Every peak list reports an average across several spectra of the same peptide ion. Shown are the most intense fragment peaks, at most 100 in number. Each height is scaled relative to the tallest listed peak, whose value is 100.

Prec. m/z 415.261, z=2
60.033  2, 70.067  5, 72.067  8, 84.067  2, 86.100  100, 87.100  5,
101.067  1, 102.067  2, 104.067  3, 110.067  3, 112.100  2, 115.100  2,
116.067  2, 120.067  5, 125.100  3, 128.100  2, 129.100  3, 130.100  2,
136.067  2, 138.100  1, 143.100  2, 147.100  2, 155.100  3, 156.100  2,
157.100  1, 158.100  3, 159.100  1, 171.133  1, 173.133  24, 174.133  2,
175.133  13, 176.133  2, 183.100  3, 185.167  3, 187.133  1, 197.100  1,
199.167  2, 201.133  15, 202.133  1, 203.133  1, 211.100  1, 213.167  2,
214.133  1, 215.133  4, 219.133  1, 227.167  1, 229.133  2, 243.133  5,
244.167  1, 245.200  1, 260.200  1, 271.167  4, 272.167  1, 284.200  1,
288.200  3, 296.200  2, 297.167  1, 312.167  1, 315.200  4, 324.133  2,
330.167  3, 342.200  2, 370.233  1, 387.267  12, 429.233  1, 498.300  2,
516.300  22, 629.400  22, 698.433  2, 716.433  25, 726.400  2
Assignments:
* 288.200 = y2
* 387.267 = y3
* 516.300 = y4
* 629.400 = y5
* 315.200 = y5++
* 716.433 = y6
* 271.167 = y2-NH3
* 370.233 = y3-NH3
* 498.300 = y4-H2O
* 698.433 = y6-H2O
* 296.200 = b3-H2O
* 173.133 = a2
* 330.167 = internal SIE
* 342.200 = internal IEV
* 429.233 = internal SIEV
* 174.133 = a2 M+1
* 272.167 = y2-NH3 M+1
Candidate sequences:
1. LSIEVLR [near certain, 99%]
Molecular formula: C37H68N10O11
Monoisotopic mass: 828.5069 Da
Protein match: Solute carrier family 22 member 6 (Slc22a6, O35956)
Taxon: Rattus norvegicus
Order not shown by the fragments: L6-R7

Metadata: Sample source (organism): Rattus norvegicus. Fragmentation | CID.